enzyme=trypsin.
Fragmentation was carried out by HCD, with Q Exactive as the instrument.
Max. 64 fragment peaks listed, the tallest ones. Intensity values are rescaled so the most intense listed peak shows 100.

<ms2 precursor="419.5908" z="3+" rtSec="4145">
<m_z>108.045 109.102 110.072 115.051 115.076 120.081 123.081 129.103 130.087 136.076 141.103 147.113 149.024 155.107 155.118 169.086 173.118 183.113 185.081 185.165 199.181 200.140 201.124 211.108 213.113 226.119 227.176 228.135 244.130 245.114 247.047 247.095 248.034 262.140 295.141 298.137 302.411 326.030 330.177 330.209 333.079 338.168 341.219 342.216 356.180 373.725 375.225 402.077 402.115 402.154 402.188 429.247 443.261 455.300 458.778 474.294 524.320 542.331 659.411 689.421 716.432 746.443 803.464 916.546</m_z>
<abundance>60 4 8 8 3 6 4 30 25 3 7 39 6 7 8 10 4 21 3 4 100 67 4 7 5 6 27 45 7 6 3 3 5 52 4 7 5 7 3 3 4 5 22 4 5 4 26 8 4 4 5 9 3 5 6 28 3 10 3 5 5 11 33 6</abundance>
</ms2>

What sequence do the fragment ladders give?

Precursor m/z = 419.5908, charge = 3+, neutral mass = 1255.751 Da.

Here is the y series, read from the C-terminus and starting from water plus a proton (19.018):
y1 147.113: +128.095 = K
y2 262.140: +115.027 = D
y3 375.225: +113.085 = L/I
y4 474.294: +99.069 = V
y(n) 716.432: +242.138 = a gap, perhaps E + L/I, or K + N
y(n) 803.464: +87.032 = S
y(n) 916.546: +113.082 = L/I
MH+ minus the last y ion: 340.21 = a gap of unknown composition

The b ions, taken from the N-terminus, build up from a proton (1.007):
b2 227.176: +226.169 = perhaps L/I + L/I
b3 341.219: +114.043 = N

What the steps support is [gap 226.169]NLS[gap 242.138]VLDK; they leave the rest open. Leu and Ile weigh the same, so both are written L.

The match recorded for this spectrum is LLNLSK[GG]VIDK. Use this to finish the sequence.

226.169: LL, 226.168 by calculation
242.138: K[GG], 242.138 by calculation
Calculated mass 1255.750 Da; observed 1255.751 Da.

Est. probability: 0.99
Ion assignments:
ion	m/z
y1	147.113
y2	262.140
y3	375.225
y4	474.294
y5	716.432
y6	803.464
y7	916.546
y7²⁺	458.778
b2	227.176
b3	341.219
y1-H2O	129.103
y1-NH3	130.087
y2-H2O	244.130
y2-NH3	245.114
a2	199.181
internal-LS-H2O	183.113
internal-LN-CO	200.140
internal-LS	201.124
internal-LN	228.135
internal-SK[GG]	330.177
internal-K[GG]V	342.216
internal-SK[GG]V	429.247
internal-LSK[GG]	443.261
internal-K[GG]VI	455.300
internal-LSK[GG]V	542.331